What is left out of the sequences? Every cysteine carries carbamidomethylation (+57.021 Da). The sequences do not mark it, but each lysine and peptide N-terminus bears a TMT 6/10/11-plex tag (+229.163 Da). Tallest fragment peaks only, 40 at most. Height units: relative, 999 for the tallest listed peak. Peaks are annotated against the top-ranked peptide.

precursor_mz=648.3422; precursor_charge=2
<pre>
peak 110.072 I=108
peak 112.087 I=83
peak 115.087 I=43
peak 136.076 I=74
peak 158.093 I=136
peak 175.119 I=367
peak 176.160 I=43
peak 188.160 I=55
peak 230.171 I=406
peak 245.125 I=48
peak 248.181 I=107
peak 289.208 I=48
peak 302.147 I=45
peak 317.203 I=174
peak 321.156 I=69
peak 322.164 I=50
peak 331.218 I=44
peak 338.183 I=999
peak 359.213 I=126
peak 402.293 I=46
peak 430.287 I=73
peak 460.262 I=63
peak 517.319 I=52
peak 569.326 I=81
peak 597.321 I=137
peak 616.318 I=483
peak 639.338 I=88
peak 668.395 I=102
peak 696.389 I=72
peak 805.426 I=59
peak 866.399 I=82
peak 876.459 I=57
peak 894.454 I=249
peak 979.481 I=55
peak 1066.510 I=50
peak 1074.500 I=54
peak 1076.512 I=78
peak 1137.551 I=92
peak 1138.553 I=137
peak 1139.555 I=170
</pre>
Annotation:
* 175.119 = y1 +R
* 866.399 = y10
* 979.481 = y11 +I
* 317.203 = b1 +S
* 430.287 = b2 +I
* 517.319 = b3 +S
* 805.426 = b7
* 876.459 = b8 +A
* 158.093 = y1-17
* 245.125 = y2-17
* 302.147 = y3-17
* 289.208 = a1
* 402.293 = a2
* 639.338 = precursor-18^2
* 112.087 = imm. R-17
* 230.171 = whole tag
Matches:
1. SISGSGSATGSR | secure
Elemental formula: C48[13C]4H91N16[15N]O21
Calculated monoisotopic mass: 1294.6680 Da
Precursor error: +1.4 ppm
Bonds covered: 6 of 11
Protein: Plectin (pleca, A0A669DQE3)
Location: 4948-4959
Taxon: Oreochromis niloticus
Neutral mass: 1294.670 Da
Order not shown by the fragments: G4-S7, T9-S11

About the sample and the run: The origin of the sample is Oreochromis niloticus niloticus. The digest was prepared with trypsin. Fragmentation: HCD; instrument: Q Exactive.